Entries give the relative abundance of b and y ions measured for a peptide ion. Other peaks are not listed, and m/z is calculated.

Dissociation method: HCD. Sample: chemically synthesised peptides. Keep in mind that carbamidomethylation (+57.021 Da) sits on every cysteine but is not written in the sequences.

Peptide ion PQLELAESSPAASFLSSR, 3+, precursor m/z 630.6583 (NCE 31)
175.119	100% y1
226.119	15% b2
339.203	12% b3
349.183	21% y3
462.267	14% y4
468.245	28% b4
468.251	28% y9^2
555.283	9% y11^2
581.329	13% b5
609.336	12% y5
652.366	20% b6
696.367	16% y6
767.405	25% y7
776.386	7% y15^2
781.409	2% b7
838.442	14% y8
868.441	4% b8
935.495	22% y9
955.473	1% b9
1022.527	2% y10
1052.526	1% b10
1109.559	2% y11
1123.563	1% b11
1238.601	1% y12

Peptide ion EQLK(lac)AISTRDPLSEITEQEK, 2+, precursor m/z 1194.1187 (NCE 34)
147.113	36% y1
258.108	36% b2
276.155	29% y2
404.214	37% y3
533.257	100% y4
747.388	68% y6
876.431	52% y7
1076.547	30% y9

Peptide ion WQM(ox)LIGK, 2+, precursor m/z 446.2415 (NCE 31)
147.113	62% y1
204.134	100% y2
315.145	24% b2
317.218	33% y3
353.202	12% y6^2
430.302	17% y4
462.181	16% b3
575.265	10% b4
577.338	60% y5
705.396	52% y6

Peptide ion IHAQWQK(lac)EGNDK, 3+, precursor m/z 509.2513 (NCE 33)
147.113	40% y1
251.150	67% b2
262.140	22% y2
318.666	13% b5^2
322.187	50% b3
376.183	12% y3
381.685	13% y6^2
433.204	76% y4
450.246	66% b4
482.754	6% b7^2
562.247	77% y5
636.325	35% b5
762.363	100% y6
764.384	39% b6
890.421	6% y7